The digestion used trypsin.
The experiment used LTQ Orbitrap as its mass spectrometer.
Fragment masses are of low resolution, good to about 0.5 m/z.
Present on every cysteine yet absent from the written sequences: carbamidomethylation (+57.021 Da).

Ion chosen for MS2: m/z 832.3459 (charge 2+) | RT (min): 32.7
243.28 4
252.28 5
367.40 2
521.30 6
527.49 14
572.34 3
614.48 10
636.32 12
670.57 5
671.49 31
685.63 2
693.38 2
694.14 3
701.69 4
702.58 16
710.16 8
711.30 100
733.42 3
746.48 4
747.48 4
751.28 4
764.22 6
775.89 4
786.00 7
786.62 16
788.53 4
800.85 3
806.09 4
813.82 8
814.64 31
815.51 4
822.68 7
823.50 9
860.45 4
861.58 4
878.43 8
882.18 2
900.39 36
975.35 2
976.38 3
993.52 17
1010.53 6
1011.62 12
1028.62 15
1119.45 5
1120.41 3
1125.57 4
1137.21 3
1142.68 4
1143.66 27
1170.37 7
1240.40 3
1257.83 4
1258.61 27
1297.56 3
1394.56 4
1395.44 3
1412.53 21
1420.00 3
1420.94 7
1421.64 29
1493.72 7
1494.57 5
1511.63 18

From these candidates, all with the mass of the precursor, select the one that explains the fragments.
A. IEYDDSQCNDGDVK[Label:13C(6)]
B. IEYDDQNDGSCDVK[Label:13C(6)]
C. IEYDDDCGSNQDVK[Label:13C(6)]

Selected: B, IEYDDQNDGSCDVK[Label:13C(6)]. Series b and y, matched ions: 19 for A, 24 for B and 16 for C.

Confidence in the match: confident, 99%
Explained peaks: b2 = 243.28, y2 = 252.28, y3 = 367.40, b4 = 521.30, y4 = 527.49, y10 2+ = 572.34, y5 = 614.48, b5 = 636.32, y6 = 671.49, y12-H2O 2+ = 702.58, y12 2+ = 711.30, b6-H2O = 746.48, b6-NH3 = 747.48, b6 = 764.22, y13 2+ = 775.89, y7 = 786.62, p-H2O 2+ = 823.50, b7-H2O = 860.45, b7-NH3 = 861.58, b7 = 878.43, y8 = 900.39, b8-H2O = 975.35, b8-NH3 = 976.38, b8 = 993.52, y9-H2O = 1010.53, y9-NH3 = 1011.62, y9 = 1028.62, b10-H2O = 1119.45, y10-H2O = 1125.57, y10 = 1143.66, y11 = 1258.61, b11 = 1297.56, b12-H2O = 1394.56, b12 = 1412.53, y12 = 1421.64, b13-H2O = 1493.72, b13 = 1511.63